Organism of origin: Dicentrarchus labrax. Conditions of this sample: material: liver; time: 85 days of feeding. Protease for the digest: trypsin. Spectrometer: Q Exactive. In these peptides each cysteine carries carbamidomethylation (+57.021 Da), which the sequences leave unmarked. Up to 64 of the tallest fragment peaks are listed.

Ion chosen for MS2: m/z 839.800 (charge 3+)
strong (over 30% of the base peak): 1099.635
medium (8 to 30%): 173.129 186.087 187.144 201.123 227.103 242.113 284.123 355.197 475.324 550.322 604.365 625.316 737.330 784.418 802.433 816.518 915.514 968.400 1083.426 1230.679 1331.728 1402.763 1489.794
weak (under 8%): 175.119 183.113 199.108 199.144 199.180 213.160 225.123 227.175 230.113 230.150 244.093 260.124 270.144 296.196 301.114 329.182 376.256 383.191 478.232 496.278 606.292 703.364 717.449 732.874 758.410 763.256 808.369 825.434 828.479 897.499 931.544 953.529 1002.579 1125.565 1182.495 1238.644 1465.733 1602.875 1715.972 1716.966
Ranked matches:
- LSSSTQVVLLSATMPADVLEVTKK | 99%
Mods: none
Chemical formula: C110H193N27O37S
Calculated mass: 2516.3771 Da
Backbone bonds with an ion: 16 of 23
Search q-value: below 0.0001
Species: Dicentrarchus labrax
Peak assignments: 173.129 [a2], 183.113 [b2-18], 199.144 [int(VV)], 199.180 [int(LL-28)], 201.123 [b2], 213.160 [int(VL)], 227.175 [int(LL)], 230.113 [int(TQ)], 230.150 [int(TK)], 242.113 [int(SAT-18)], 260.124 [int(SAT)], 270.144 [b3-18], 284.123 [int(PAD)], 329.182 [int(TQV)], 376.256 [y3], 383.191 [int(PADV)], 475.324 [y4], 496.278 [int(PADVL)], 550.322 [y10^2], 604.365 [y5], 625.316 [int(PADVLE)], 703.364 [b7], 717.449 [y6], 784.418 [b8-18], 802.433 [b8], 816.518 [y7], 897.499 [b9-18], 915.514 [b9], 931.544 [y8], 1002.579 [y9], 1099.635 [y10], 1230.679 [y11], 1331.728 [y12], 1402.763 [y13], 1489.794 [y14], 1602.875 [y15], 1715.972 [y16], 1716.966 [y16 isotope]
Another precursor seems to contribute: NADMSDEMQQDAVDCAMQAMEK (3+, m/z 839.99): 186.087 [b2], 301.114 [b3], 478.232 [y4], 606.292 [y5], 737.330 [y6], 763.256 [b7], 808.369 [y7], 968.400 [y8], 1083.426 [y9], 1182.495 [y10]